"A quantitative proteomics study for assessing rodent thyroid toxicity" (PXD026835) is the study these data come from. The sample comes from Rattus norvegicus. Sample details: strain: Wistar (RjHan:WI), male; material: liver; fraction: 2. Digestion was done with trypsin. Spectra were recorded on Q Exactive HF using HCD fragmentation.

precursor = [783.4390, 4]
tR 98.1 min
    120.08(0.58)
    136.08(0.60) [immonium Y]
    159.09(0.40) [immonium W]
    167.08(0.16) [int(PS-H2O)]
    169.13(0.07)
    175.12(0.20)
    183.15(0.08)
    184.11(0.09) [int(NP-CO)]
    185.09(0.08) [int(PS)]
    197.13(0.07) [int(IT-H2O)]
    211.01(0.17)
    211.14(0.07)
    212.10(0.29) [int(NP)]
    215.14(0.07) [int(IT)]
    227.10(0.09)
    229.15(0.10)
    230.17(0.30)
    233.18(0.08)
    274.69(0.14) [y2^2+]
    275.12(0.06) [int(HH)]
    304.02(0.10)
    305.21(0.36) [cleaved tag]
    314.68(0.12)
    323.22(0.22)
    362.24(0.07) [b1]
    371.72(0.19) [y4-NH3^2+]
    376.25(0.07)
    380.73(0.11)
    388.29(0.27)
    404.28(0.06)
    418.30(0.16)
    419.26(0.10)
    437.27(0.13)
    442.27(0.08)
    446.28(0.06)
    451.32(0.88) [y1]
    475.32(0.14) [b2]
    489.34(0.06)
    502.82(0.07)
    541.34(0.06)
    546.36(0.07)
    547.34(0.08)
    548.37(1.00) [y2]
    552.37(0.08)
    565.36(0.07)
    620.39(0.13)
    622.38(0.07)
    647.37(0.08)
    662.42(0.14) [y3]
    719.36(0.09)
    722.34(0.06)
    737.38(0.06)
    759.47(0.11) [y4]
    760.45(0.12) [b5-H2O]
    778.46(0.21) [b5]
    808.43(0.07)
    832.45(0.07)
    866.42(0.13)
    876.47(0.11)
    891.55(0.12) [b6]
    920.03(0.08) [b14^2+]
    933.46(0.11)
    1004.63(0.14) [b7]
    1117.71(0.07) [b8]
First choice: (tmtpro)-GITTTILIYGLHHNPSYWPNPK(tmtpro)
Match confidence: 0.99
Calculated mass: 3129.7261 Da | Error: +0.3 ppm | Share of listed intensity explained: 54% | Bond coverage: 11 of 21 | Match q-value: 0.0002 | Observed mass: 3129.727 Da | Residues the ladder does not order: Y9-N14, P15-W18